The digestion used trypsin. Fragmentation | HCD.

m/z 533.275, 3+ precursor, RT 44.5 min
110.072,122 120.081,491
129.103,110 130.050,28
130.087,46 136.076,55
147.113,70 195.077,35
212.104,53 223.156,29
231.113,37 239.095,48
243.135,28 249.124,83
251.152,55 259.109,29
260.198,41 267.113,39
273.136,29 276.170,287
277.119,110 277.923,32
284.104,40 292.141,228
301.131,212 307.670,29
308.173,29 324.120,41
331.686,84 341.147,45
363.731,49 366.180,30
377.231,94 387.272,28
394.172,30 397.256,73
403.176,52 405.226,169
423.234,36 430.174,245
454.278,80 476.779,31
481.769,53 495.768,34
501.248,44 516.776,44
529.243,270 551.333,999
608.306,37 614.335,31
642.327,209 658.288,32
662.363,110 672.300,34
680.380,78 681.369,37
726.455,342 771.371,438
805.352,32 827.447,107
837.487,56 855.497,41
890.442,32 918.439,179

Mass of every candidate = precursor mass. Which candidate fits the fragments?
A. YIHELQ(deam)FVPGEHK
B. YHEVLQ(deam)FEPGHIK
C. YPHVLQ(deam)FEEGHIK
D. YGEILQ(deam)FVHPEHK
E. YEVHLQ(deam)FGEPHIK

The peptide is YHEVLQ(deam)FEPGHIK (B). b and y ions matched to peaks: 1 for A, 14 for B, 5 for C, 1 for D and 9 for E.

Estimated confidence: high
Fragment ions: 551.33: y(5) | 120.08: imm. F | 771.37: b(6) | 276.17: y(5)++ | 529.24: b(4) | 430.17: b(3) | 292.14: internal PGH | 301.13: b(2) | 642.33: b(5) | 918.44: b(7) | 405.23: internal PGHI | 110.07: imm. H | 277.12: internal Q(deam)F | 662.36: y(6)-H2O | 129.10: y(1)-H2O | 827.45: y(7) | 331.69: y(6)-H2O++ | 249.12: internal Q(deam)F-CO | 454.28: y(4) | 680.38: y(6) | 397.26: y(3) | 147.11: y(1) | 136.08: imm. Y | 251.15: internal HI | 130.09: y(1)-NH3 | 501.25: a(4) | 260.20: y(2) | 890.44: a(7) | 614.34: a(5) | 366.18: internal HEV | 308.17: internal GHI | 223.16: internal HI-CO | 273.14: a(2) | 243.14: internal LQ(deam)